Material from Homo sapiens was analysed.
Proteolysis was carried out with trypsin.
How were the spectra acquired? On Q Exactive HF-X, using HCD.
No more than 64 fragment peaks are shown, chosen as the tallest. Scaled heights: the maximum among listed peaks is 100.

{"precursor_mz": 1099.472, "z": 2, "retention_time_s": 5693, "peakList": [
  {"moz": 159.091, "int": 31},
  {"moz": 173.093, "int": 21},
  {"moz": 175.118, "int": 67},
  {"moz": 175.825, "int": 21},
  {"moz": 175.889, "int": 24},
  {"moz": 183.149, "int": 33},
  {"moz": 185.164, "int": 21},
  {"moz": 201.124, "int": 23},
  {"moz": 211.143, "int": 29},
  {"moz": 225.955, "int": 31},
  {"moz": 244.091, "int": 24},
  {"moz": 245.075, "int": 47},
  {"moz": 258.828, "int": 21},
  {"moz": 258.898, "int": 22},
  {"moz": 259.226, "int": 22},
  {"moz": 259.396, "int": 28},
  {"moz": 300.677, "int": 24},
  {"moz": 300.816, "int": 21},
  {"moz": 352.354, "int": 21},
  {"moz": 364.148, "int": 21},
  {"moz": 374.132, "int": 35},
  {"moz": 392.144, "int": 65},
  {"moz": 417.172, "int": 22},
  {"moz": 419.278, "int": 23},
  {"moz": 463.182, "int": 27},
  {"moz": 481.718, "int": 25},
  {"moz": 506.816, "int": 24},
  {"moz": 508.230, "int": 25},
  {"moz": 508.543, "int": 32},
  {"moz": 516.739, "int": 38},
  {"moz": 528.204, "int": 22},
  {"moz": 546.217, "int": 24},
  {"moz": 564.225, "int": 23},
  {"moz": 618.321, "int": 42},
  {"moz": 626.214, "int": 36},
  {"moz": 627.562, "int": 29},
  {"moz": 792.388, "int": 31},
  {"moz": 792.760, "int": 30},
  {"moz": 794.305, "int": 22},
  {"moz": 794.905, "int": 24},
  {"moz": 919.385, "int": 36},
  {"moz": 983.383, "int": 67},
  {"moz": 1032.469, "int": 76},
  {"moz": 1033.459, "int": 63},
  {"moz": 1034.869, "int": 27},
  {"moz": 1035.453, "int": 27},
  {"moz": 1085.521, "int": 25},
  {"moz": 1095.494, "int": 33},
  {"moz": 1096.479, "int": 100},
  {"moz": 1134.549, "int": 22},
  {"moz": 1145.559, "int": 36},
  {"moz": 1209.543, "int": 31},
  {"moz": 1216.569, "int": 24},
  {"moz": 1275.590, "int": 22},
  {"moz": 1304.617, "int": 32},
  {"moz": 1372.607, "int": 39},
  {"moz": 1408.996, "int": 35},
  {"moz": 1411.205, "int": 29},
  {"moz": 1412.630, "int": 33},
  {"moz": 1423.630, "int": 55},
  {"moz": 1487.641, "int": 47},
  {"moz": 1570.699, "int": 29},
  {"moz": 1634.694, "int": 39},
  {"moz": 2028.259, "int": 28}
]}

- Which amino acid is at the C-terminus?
  Arginine [R].

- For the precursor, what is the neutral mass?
  Multiplying (m/z − 1.00728) by 2 gives a neutral mass of 2196.929 Da.

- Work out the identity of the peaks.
  175.118: y1 +R; 618.321: y5; 983.383: y8 +CM(ox)D; 1096.479: y9 +L; 1209.543: y10 +I; 1372.607: y11 +Y; 1487.641: y12 +D; 1634.694: y13 +F; 245.075: b2 +ED; 392.144: b3 +F; 463.182: b4 +A; 564.225: b5 +T; 919.385: y8-CH4SO; 1032.469: y9-CH4SO; 1145.559: y10-CH4SO; 374.132: b3-H2O; 546.217: b5-H2O; 364.148: a3

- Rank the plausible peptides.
  EDFATFDYILCM(ox)DESNLR
Probability correct: 0.99

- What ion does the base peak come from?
  At m/z 1096.479: y9, corresponding to the last 9 residues (LCMDESNLR), charge 1+.

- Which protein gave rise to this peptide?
  Low molecular weight phosphotyrosine protein phosphatase (ACP1, P24666), residues 81 to 98.

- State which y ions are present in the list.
  y1, y5, y8, y9, y10, y11, y12 and y13.